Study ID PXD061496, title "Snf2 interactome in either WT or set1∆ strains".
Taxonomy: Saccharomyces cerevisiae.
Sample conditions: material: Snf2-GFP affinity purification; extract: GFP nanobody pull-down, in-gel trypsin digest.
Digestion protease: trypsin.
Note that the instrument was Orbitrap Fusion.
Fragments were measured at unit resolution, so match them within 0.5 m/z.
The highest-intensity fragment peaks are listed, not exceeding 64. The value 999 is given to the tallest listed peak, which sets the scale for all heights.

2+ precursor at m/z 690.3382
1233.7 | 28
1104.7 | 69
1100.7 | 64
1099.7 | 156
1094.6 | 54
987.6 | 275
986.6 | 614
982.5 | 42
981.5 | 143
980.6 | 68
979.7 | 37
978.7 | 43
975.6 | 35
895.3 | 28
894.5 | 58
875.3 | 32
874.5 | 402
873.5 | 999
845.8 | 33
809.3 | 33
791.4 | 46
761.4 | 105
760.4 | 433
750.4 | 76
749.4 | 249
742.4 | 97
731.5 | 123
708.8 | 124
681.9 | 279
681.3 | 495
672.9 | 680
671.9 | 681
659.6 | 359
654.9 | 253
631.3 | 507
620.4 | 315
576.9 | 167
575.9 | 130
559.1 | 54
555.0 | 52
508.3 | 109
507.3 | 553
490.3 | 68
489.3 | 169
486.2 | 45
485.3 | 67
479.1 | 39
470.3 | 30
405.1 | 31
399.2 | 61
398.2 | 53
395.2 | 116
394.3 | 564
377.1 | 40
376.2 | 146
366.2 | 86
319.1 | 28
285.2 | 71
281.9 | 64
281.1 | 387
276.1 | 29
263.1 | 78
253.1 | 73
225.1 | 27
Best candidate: (+27.99)-DHLIIEPEEEK - 45% / something unlisted - 55%
Precursor neutral mass: 1378.662 Da
Annotated peaks: 253.1: a2; 263.1: b2-H2O; 276.1: y2; 281.1: b2; 366.2: a3; 376.2: b3-H2O; 377.1: b3-H2O iso1; 394.3: b3; 395.2: b3 iso1; 405.1: y3; 489.3: b4-H2O; 507.3: b4; 508.3: b4 iso1; 620.4: b5; 631.3: y5; 681.3: parent-H2O^2+; 731.5: b6-H2O; 742.4: y6-H2O; 749.4: b6; 750.4: b6 iso1; 760.4: y6; 761.4: y6 iso1; 873.5: y7; 874.5: y7 iso1; 975.6: b8; 986.6: y8; 987.6: y8 iso1; 1099.7: y9; 1100.7: y9 iso1; 1104.7: b9; 1233.7: b10